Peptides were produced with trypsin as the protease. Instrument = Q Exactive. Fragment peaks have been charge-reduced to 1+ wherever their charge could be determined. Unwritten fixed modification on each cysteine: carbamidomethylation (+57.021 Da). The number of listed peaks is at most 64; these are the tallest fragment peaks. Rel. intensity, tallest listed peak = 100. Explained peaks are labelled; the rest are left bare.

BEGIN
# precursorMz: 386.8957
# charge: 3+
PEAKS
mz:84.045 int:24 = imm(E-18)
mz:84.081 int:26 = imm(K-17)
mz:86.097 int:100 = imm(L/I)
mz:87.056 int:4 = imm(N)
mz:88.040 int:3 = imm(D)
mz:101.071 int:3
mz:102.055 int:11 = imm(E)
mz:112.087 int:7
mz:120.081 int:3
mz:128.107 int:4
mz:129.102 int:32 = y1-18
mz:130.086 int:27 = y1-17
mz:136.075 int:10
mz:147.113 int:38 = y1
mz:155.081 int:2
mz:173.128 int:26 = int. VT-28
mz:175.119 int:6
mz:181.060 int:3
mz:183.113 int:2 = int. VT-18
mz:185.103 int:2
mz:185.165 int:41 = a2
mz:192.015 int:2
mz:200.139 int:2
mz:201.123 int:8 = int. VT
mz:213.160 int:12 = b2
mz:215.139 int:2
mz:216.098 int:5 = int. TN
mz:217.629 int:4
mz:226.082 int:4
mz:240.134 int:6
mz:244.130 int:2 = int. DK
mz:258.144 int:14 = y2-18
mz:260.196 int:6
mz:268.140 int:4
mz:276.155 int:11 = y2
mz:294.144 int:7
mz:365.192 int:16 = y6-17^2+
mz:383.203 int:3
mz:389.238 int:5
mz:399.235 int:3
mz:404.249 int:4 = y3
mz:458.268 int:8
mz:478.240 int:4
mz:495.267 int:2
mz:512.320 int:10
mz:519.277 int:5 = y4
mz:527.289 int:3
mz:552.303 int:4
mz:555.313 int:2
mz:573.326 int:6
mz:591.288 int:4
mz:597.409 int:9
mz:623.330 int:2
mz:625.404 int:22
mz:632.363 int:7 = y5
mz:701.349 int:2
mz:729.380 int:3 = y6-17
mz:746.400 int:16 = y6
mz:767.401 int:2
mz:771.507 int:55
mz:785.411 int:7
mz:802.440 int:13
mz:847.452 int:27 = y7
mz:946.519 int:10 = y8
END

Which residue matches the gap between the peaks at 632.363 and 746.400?
The difference is 114.037, which corresponds to asparagine (N), residue mass 114.043.

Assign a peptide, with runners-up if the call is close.
* VIVTNIDKEK (prob. 99%)

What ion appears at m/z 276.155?
That peak, m/z 276.155, is y2: the last 2 residues (EK), charge 1+.

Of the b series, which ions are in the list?
b2.

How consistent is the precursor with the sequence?
The mass error is -0.3 ppm, as the calculated m/z is 386.8958.

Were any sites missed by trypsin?
Total missed: 1 (after K8).